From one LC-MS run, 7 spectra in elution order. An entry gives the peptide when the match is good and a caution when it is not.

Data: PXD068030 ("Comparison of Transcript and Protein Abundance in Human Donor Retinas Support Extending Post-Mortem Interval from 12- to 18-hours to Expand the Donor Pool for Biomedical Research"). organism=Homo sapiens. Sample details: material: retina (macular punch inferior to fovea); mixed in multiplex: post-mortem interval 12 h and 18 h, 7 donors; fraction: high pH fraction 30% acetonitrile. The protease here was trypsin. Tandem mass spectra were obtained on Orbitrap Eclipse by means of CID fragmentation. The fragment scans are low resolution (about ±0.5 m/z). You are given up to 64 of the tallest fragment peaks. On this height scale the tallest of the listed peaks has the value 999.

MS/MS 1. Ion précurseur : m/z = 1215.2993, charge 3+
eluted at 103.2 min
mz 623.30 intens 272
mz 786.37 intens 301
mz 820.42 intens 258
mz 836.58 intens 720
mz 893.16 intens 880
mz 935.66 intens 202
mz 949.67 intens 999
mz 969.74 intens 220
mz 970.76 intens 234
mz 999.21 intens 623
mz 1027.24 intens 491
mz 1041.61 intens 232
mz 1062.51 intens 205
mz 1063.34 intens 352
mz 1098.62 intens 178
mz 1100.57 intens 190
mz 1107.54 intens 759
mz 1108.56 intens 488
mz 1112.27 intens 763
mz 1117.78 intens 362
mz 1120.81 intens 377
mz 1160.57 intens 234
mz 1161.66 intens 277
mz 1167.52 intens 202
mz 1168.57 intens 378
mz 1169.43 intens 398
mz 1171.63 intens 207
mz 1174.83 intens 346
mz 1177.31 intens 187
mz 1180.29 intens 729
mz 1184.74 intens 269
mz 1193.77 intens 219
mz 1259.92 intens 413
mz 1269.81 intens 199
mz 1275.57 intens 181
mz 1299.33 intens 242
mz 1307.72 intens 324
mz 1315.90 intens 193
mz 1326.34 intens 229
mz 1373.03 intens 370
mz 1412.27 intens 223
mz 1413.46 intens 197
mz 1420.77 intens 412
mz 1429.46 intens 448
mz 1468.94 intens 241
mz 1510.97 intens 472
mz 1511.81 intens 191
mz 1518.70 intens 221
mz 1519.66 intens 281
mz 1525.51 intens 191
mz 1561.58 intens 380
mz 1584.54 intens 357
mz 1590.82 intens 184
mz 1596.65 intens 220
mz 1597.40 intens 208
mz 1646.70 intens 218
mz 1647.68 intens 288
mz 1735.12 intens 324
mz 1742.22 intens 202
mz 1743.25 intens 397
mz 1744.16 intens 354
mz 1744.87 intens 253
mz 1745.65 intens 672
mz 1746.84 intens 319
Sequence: [TMTpro]-K[TMTpro]GDVYLNTGDLIVQDQDNFLYFWDR selected as M+1 99%
Peak identities: {"y4": 623.30, "y5": 786.37, "b10²⁺": 836.58, "b11²⁺": 893.16, "b12²⁺": 949.67, "b13²⁺": 999.21, "b14²⁺": 1063.34, "b15²⁺": 1120.81, "y8": 1160.57, "b5": 1171.63, "y19²⁺": 1180.29, "b16²⁺": 1184.74, "y9": 1275.57, "b18²⁺": 1299.33, "b19²⁺": 1373.03, "b20²⁺": 1429.46, "b21²⁺": 1510.97, "y11": 1518.70, "b22²⁺": 1584.54, "y12": 1646.70, "b24²⁺": 1735.12, "y13": 1745.65, "y13 M+1": 1746.84}

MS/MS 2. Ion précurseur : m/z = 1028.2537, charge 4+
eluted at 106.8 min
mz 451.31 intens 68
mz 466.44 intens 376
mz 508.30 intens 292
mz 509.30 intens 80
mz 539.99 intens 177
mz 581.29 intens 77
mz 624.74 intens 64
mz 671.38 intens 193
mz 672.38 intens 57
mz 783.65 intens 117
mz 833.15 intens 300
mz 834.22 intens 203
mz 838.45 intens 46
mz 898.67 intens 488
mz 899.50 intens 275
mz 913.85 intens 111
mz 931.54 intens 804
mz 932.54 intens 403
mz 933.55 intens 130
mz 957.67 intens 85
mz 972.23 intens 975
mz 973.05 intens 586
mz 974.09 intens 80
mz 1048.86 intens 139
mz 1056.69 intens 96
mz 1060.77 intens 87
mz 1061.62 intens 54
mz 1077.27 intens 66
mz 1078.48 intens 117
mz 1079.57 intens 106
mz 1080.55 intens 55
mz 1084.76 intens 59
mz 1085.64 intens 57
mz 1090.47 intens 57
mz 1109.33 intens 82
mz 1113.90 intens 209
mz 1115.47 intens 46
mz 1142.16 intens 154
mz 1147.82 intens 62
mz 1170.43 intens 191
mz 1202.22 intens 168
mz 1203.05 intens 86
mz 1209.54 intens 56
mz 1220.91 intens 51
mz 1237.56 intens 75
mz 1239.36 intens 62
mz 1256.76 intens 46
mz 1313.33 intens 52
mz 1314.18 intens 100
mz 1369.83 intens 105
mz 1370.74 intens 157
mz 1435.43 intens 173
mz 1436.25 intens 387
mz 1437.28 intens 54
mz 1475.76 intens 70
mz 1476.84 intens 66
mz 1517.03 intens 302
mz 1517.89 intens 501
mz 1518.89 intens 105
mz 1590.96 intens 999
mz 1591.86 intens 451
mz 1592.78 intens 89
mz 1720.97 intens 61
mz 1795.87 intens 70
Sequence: [TMTpro]-RDEDAENLGNFVMFPAN[Deamidated]GNIDLMYFPYYGK[TMTpro] 50%; or [TMTpro]-RDEDAEN[Deamidated]LGNFVMFPANGNIDLMYFPYYGK[TMTpro] 25%; or [TMTpro]-RDEDAENLGN[Deamidated]FVMFPANGNIDLMYFPYYGK[TMTpro] 10%
The doubt is over which residue is modified.
Peak identities under the best match: {"y1": 451.31, "y5²⁺": 466.44, "y2": 508.30, "y2 M+1": 509.30, "y6²⁺": 539.99, "y3": 671.38, "y3 M+1": 672.38, "b11²⁺": 783.65, "b12²⁺": 833.15, "b13²⁺": 898.67, "y5": 931.54, "y5 M+1": 932.54, "b14²⁺": 972.23, "y6": 1078.48, "y16²⁺": 1084.76, "b17²⁺": 1113.90, "b18²⁺": 1142.16, "b21²⁺": 1313.33, "b22²⁺": 1369.83, "b23²⁺": 1435.43, "b24²⁺": 1517.03, "b13": 1795.87}

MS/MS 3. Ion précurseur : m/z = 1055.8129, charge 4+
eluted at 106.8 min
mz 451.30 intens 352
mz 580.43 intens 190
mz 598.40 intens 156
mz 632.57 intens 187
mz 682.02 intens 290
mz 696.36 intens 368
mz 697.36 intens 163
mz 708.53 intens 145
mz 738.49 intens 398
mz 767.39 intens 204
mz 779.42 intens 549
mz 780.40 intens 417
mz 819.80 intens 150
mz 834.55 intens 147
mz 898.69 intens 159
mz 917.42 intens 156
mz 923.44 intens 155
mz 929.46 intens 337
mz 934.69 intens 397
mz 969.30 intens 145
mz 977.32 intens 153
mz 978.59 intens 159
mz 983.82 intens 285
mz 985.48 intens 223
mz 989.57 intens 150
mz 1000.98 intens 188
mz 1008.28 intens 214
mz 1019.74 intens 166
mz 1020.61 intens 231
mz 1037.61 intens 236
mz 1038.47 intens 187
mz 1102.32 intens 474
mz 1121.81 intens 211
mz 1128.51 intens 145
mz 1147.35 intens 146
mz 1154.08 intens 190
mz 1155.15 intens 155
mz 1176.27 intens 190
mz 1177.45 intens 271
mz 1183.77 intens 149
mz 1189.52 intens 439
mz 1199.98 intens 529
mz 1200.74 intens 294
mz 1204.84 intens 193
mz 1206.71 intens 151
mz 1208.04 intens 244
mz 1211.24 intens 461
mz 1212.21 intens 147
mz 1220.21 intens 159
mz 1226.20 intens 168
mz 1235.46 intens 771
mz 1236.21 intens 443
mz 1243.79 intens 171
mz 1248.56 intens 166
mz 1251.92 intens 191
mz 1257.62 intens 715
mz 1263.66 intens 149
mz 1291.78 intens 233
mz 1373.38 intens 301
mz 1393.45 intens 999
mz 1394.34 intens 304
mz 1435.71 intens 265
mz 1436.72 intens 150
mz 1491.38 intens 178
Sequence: [TMTpro]-AFVEQVAN[Deamidated]VVLYSSDYYVK[TMTpro]PVAMEEAQEK[TMTpro] 85%; or [TMTpro]-AFVEQ[Deamidated]VANVVLYSSDYYVK[TMTpro]PVAMEEAQEK[TMTpro] 5%
The doubt is over which residue is modified.
Peak identities under the best match: {"y1": 451.30, "y2": 580.43, "y3": 708.53, "y4": 779.42, "y11²⁺": 934.69, "b6": 978.59, "y6": 1037.61, "y6 M+1": 1038.47, "y14²⁺": 1147.35, "b18²⁺": 1177.45, "y15²⁺": 1204.84, "y16²⁺": 1248.56, "b9": 1263.66, "y17²⁺": 1291.78, "y18²⁺": 1373.38, "b19²⁺": 1393.45, "y10": 1435.71, "y10 M+1": 1436.72, "b21²⁺": 1491.38}

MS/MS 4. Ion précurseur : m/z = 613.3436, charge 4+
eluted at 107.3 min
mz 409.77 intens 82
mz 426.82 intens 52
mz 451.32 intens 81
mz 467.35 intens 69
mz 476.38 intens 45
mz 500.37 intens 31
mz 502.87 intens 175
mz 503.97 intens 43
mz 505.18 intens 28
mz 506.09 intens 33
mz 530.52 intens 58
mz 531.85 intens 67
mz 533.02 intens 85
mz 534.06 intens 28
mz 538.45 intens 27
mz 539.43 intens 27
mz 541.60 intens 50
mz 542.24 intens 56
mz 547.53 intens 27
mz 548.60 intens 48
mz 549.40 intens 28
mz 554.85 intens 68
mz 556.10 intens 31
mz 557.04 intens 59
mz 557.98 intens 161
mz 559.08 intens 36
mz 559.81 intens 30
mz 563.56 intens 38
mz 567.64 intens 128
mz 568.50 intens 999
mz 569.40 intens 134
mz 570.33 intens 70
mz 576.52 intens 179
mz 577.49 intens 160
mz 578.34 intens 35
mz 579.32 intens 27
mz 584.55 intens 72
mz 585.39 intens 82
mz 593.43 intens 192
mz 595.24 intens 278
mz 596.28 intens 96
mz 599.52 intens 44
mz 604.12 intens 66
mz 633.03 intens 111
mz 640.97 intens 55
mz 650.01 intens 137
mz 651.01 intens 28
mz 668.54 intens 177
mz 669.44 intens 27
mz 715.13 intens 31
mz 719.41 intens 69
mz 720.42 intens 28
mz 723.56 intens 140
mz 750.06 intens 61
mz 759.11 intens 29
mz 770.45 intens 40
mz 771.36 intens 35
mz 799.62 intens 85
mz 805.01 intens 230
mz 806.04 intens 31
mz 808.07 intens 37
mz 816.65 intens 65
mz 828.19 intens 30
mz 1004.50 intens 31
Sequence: [TMTpro]-VLSDVDAFIAYVGTDQK[TMTpro] selected as M+1 99%
Peak identities: {"y1": 451.32, "y7²⁺": 557.98, "b8²⁺ or a3": 576.52, "y8²⁺": 593.43, "b9²⁺": 633.03, "y9²⁺": 650.01, "b10²⁺": 668.54, "b4": 719.41, "b4 M+1": 720.42, "y10²⁺": 723.56, "b12²⁺": 799.62, "b7": 1004.50}

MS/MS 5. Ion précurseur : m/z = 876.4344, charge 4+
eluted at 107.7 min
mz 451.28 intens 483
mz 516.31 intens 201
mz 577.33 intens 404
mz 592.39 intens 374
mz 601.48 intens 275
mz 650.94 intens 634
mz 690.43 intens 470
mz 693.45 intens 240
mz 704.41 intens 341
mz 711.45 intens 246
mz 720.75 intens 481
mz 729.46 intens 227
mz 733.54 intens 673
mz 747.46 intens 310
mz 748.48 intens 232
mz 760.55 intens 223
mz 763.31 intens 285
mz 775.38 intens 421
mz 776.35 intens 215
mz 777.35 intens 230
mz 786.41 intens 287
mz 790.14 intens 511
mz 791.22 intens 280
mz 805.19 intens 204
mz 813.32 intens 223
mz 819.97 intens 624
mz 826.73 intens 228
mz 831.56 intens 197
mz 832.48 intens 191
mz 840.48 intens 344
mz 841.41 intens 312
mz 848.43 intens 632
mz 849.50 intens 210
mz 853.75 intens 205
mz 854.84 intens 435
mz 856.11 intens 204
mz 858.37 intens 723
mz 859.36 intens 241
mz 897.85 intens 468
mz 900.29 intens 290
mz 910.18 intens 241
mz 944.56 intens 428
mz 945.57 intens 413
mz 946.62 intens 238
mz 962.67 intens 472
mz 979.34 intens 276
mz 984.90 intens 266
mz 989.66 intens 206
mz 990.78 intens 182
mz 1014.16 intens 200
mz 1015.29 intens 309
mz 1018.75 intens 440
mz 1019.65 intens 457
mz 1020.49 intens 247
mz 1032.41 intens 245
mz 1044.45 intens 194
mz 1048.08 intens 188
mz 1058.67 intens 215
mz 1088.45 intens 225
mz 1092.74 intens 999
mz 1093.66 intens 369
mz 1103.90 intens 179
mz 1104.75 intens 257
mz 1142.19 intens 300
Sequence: [TMTpro]-LLC[Carbamidomethyl]GPVSTSVFLEDC[Carbamidomethyl]SDC[Carbamidomethyl]VLAVAC[Carbamidomethyl]QQLR selected as M+1 90%
Peak identities: {"y5": 704.41, "y13²⁺": 760.55, "y6": 775.38, "y6 M+1": 776.35, "y14²⁺": 840.48, "y15²⁺": 897.85, "b6": 944.56, "y16²⁺": 962.67, "y9": 1058.67, "y18²⁺": 1092.74, "y19²⁺": 1142.19}

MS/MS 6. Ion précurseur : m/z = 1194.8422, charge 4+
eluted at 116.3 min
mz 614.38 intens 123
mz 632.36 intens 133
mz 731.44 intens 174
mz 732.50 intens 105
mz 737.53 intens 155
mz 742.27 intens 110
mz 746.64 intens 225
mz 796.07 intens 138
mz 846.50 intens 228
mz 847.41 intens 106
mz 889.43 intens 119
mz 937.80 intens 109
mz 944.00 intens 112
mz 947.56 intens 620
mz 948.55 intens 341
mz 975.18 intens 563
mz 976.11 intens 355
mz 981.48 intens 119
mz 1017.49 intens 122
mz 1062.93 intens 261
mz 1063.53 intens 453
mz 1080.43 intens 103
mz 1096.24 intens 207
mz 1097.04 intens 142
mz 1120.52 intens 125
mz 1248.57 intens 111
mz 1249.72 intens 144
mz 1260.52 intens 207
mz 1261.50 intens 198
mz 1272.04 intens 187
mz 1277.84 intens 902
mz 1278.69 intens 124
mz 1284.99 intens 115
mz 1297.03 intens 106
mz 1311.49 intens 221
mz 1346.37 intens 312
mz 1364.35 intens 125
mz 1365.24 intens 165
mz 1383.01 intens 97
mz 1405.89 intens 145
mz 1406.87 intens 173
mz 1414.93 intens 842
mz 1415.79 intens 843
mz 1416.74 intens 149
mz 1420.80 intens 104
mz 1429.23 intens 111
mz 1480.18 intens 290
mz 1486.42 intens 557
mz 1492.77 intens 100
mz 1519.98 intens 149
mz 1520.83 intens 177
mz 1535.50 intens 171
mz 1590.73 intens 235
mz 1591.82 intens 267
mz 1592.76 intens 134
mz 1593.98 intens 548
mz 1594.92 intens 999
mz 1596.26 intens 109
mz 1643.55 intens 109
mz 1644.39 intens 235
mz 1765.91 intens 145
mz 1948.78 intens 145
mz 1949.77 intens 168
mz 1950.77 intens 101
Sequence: [TMTpro]-LTIVDTPGFGDAVNN[Deamidated]TEC[Carbamidomethyl]WK[TMTpro]PITDYVDQQFEQYFR 30%; or [TMTpro]-LTIVDTPGFGDAVN[Deamidated]NTEC[Carbamidomethyl]WK[TMTpro]PITDYVDQQFEQYFR 30%; or [TMTpro]-LTIVDTPGFGDAVNNTEC[Carbamidomethyl]WK[TMTpro]PITDYVDQ[Deamidated]QFEQYFR 10%
The doubt is over which residue is modified.
Peak identities under the best match: {"b3-H2O": 614.38, "b3": 632.36, "b4": 731.44, "b4 M+1": 732.50, "y5": 742.27, "b13²⁺": 796.07, "b5": 846.50, "b5 M+1": 847.41, "y6": 889.43, "b6": 947.56, "b6 M+1": 948.55, "y15²⁺": 975.18, "y7": 1017.49, "y22³⁺": 1062.93, "b9": 1248.57, "y9": 1260.52, "y9 M+1": 1261.50, "y18²⁺": 1364.35, "b20-H2O²⁺": 1405.89, "b20²⁺": 1414.93, "b11": 1420.80, "b22²⁺": 1519.98, "b13": 1590.73, "b13 M+1": 1591.82, "y22²⁺": 1593.98, "y23²⁺": 1643.55, "y15": 1948.78, "y15 M+1": 1949.77}

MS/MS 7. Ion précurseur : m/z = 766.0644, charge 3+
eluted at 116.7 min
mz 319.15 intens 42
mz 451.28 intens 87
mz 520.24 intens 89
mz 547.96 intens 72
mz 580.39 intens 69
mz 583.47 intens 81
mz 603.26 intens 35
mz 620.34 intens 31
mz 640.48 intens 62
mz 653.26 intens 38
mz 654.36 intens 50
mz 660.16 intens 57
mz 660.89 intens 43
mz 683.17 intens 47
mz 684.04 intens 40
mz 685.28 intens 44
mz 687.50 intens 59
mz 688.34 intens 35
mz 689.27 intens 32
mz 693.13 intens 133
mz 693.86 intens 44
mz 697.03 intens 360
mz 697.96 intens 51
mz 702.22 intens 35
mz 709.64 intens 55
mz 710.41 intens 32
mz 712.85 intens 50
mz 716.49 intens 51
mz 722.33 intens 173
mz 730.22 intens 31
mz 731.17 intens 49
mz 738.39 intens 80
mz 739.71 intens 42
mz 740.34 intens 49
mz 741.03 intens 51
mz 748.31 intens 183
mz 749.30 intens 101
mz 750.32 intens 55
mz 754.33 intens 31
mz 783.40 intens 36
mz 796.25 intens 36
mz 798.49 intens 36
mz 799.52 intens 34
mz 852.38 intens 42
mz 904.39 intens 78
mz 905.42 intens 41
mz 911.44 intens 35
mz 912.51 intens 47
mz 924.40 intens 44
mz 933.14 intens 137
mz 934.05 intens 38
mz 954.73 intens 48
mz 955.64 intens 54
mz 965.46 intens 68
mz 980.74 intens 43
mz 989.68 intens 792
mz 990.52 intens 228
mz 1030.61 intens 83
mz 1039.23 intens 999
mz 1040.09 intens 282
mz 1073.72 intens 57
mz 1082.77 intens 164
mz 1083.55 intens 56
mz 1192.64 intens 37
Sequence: [TMTpro]-VFDWIEANLSEQQIVSN 90%
Peak identities: {"y3": 319.15, "b7²⁺": 583.47, "b9²⁺": 697.03, "b4": 852.38, "y8": 904.39, "y8 M+1": 905.42, "b13²⁺": 933.14, "b5": 965.46, "b14²⁺": 989.68, "b15²⁺": 1039.23, "b16²⁺": 1082.77}